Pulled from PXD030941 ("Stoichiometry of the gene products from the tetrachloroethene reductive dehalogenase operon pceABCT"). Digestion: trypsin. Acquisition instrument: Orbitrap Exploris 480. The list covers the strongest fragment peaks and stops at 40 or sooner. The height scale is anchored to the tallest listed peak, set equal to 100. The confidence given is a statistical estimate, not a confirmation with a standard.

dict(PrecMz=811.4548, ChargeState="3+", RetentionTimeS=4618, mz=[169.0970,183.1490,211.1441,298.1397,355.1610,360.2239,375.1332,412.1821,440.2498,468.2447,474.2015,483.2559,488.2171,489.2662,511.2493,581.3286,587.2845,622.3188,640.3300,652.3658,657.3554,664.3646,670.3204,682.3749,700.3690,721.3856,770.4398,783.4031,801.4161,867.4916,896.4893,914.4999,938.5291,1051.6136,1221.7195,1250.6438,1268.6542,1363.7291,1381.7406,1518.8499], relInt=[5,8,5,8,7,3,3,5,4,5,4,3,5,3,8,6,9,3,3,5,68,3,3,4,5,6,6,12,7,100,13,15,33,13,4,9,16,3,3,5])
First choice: LDAGMVLTLPAEGLLAPLPAENVK (secure)
Chemical formula: C110H186N26O33S; Mass error: +1.2 ppm; Explained intensity: 93%; Cleavages seen: 14 of 23; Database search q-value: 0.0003; Measured neutral mass: 2431.343 Da; Residues whose order the peaks leave open: L1-M5, P10-E12, P19-A20, N22-K24
Identified fragments:
- 169.0970: PA internal
- 183.1490: LP-CO internal
- 211.1441: LP internal
- 298.1397: PAE internal
- 355.1610: PAEG internal
- 360.2239: y3
- 375.1332: DAGM internal
- 412.1821: PAEN internal
- 468.2447: PAEGL internal
- 488.2171: b5
- 489.2662: y4
- 511.2493: PAENV internal
- 581.3286: PAEGLL internal
- 587.2845: b6
- 622.3188: PLPAEN internal
- 640.3300: y6-NH3
- 657.3554: y6
- 700.3690: b7
- 770.4398: y7
- 783.4031: b8-H2O
- 801.4161: b8
- 867.4916: y8
- 896.4893: b9-H2O
- 914.4999: b9
- 938.5291: y9
- 1051.6136: y10
- 1221.7195: y12
- 1250.6438: b13-H2O
- 1268.6542: b13
- 1363.7291: b14-H2O
- 1381.7406: b14
- 1518.8499: y15